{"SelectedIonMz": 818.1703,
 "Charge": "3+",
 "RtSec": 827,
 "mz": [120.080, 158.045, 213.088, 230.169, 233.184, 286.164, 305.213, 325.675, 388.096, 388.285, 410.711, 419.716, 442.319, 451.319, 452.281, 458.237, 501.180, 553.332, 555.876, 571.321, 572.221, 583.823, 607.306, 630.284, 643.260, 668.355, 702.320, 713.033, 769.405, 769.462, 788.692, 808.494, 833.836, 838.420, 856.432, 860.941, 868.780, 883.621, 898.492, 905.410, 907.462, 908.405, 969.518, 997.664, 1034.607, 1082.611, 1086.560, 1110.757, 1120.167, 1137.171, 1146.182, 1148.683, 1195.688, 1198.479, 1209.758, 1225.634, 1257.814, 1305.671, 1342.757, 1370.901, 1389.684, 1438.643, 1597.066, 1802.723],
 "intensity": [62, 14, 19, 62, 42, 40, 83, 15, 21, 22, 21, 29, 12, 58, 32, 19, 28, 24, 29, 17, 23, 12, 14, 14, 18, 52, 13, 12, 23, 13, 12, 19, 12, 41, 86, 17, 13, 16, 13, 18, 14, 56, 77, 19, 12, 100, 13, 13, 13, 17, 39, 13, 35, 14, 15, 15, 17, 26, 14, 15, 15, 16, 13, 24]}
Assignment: (+304.21)-FTDTSIILFLNK(+304.21)K(+304.21)
Match confidence: 99%
Alternatives: -
PTMs: a TMTpro tag on the N-terminus, a TMTpro tag on K12 and a TMTpro tag on K13; Chemical formula: C97[13C]21H193N19[15N]6O29; Monoisotopic mass: 2451.4923 Da; Error: -1.3 ppm; Bond coverage: 12 of 12; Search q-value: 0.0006; Termini: one end was not made by the enzyme; Residues the ladder does not order: none
Fragment annotation:
- 120.080: imm(F)
- 305.213: intact tag
- 442.319: y2 2+
- 451.319: y1
- 452.281: b1
- 553.332: b2
- 555.876: y4 2+
- 668.355: b3
- 769.405: b4
- 838.420: b5-H2O
- 856.432: b5
- 883.621: y2
- 969.518: b6
- 997.664: y3
- 1082.611: b7
- 1110.757: y4
- 1195.688: b8
- 1257.814: y5
- 1342.757: b9
- 1370.901: y6
- 1597.066: y8

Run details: The biological material was derived from Homo sapiens. Conditions of this sample: run type: fraction series; material: spinal cord tissue; extract: high-pH reversed-phase peptide fraction; fraction: 55. Enzymatic digestion was performed using trypsin. Mass spectrometer Orbitrap Astral, fragmentation HCD.